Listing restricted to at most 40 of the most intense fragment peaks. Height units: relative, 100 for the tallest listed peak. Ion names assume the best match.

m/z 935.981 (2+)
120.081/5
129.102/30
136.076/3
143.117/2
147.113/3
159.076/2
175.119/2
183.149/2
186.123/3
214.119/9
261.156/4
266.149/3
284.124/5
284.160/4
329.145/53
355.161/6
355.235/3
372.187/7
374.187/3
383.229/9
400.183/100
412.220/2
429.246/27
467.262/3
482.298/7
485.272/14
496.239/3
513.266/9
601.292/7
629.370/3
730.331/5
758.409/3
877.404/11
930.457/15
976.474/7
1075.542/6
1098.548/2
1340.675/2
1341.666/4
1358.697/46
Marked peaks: 147.11 = y_1 +K; 261.16 = y_2 +N; 429.25 = y_4 +PA; 601.29 = y_6 +GD; 730.33 = y_7 +E; 877.40 = y_8 +F; 976.47 = y_9 +V; 1075.54 = y_10 +V; 1358.70 = y_13 +PSV; 214.12 = b_2 +(cam)-VG; 329.15 = b_3 +D; 400.18 = b_4 +A; 513.27 = b_5 +I; 412.22 = y_4-NH3; 1340.68 = y_13-H2O; 1341.67 = y_13-NH3; 129.10 = a_1; 186.12 = a_2; 372.19 = a_4; 485.27 = a_5; 266.15 = int. PSV-H2O; 284.12 = int. DPA; 284.16 = int. PSV; 383.23 = int. PSVV; 482.30 = int. PSVVV; 629.37 = int. PSVVVF; 120.08 = imm. F
Top hit: (cam)-VGDAIPSVVVFEGDPANK 70%; or something else 30%

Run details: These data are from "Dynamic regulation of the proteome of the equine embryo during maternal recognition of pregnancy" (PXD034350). The sample was obtained from Equus caballus. Experimental condition: material: embryo (conceptus). Enzymatic digestion was performed using trypsin. The instrument was Q Exactive HF, and the fragmentation method was HCD.